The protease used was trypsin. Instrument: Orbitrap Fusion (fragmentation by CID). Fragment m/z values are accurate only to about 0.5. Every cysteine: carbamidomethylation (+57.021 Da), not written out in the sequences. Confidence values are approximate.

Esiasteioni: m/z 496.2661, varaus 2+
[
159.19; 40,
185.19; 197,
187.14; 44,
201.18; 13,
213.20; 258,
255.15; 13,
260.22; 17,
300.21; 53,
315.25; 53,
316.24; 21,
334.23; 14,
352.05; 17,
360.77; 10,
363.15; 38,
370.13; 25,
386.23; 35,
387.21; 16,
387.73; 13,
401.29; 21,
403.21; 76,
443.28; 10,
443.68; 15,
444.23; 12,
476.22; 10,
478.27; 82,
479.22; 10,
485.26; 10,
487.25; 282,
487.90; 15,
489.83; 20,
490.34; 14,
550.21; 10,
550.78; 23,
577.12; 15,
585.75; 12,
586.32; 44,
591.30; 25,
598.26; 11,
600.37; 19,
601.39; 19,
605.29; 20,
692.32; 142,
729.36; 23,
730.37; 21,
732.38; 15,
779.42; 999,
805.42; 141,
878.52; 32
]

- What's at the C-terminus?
  Residue: lysine (K).

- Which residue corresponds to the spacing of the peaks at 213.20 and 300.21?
  The peaks are 87.01 apart, matching serine (S) with residue mass 87.03.

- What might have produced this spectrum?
  IVSSSEELK (confidence 99%)

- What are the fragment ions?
  185.19 a2, 213.20 b2, 300.21 b3, 487.25 precursor-H2O++, 586.32 b6-NH3, 605.29 y5, 692.32 y6, 732.38 b7, 779.42 y7, 878.52 y8

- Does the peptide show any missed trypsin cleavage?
  There are none.

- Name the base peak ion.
  At m/z 779.42: y7, corresponding to the last 7 residues (SSSEELK), charge 1+.

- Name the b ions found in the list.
  b2, b3 and b7.